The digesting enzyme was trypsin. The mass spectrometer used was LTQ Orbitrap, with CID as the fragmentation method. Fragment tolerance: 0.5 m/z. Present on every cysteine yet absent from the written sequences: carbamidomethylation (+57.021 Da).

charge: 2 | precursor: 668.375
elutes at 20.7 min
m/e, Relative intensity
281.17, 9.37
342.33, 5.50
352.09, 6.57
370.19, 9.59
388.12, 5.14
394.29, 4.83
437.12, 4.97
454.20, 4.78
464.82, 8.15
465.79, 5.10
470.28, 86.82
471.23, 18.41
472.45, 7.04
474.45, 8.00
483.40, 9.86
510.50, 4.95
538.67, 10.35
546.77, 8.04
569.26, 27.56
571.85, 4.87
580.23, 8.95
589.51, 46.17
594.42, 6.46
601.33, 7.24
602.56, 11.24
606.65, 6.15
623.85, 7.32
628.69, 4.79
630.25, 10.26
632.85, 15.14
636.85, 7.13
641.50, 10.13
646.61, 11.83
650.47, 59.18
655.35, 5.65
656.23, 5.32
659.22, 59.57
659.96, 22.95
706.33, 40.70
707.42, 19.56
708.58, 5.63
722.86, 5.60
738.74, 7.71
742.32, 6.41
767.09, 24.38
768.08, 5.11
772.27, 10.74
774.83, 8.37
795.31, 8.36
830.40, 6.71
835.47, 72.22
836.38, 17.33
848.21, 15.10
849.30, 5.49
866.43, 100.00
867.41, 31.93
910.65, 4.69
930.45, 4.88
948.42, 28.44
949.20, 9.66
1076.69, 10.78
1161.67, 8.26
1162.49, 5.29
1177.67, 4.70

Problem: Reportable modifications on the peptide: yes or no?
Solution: No modification to report.

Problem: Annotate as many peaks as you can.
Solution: 370.19 -> b5-H2O+, 388.12 -> b5+, 470.28 -> y4+, 471.23 -> y4+ isotope, 510.50 -> y9++, 538.67 -> y10++, 569.26 -> y5+, 589.51 -> y11++, 630.25 -> b7+, 632.85 -> y12++, 659.22 -> precursor-H2O++, 706.33 -> y6+, 707.42 -> y6+ isotope, 767.09 -> b8+, 768.08 -> b8+ isotope, 835.47 -> y7+, 836.38 -> y7+ isotope, 866.43 -> b9+, 867.41 -> b9+ isotope, 930.45 -> y8-H2O+, 948.42 -> y8+, 1076.69 -> y10+, 1161.67 -> b12+, 1162.49 -> b12+ isotope, 1177.67 -> y11+

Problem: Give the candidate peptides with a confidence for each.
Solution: ASTGAIEHVPVVR
Est. probability: 0.99

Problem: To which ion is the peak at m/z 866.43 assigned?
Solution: m/z 866.43 is labelled b9+, which refers to the first 9 residues (ASTGAIEHV), charge 1+.